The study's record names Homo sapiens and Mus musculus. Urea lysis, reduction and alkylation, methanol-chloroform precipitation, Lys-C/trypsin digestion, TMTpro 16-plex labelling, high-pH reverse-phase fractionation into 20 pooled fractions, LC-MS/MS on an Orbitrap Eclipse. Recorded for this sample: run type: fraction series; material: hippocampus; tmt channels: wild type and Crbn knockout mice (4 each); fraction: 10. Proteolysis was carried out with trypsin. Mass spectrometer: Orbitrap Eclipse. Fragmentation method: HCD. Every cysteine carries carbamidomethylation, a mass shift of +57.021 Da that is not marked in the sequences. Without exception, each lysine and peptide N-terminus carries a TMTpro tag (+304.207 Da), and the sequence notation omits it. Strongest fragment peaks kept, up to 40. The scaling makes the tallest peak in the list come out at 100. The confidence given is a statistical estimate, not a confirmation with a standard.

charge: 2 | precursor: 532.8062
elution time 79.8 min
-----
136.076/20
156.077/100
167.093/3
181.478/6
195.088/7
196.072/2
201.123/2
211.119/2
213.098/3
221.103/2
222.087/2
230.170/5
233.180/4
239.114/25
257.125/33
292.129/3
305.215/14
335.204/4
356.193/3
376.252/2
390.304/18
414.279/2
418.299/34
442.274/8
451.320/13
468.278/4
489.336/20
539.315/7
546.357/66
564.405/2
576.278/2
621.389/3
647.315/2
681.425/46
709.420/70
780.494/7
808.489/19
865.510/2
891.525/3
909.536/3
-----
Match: IAGYVTH (near certain, 99%)
Theoretical neutral mass: 1063.5987 Da; Precursor mass error: -0.8 ppm; Matched intensity: 86%; Bonds covered: 6 of 6; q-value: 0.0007; Observed mass: 1063.598 Da; Specificity: one end was not made by the enzyme; Order not fixed by the main ion series: none
Fragment annotation: 136.076 (imm Y) | 156.077 (y1) | 201.123 (internal-VT) | 239.114 (y2-H2O) | 257.125 (y2) | 292.129 (internal-AGY) | 305.215 (tag ion) | 356.193 (y3) | 390.304 (a1) | 418.299 (b1) | 489.336 (b2) | 546.357 (b3) | 576.278 (y5) | 647.315 (y6) | 681.425 (a4) | 709.420 (b4) | 780.494 (a5) | 808.489 (b5) | 891.525 (b6-H2O) | 909.536 (b6)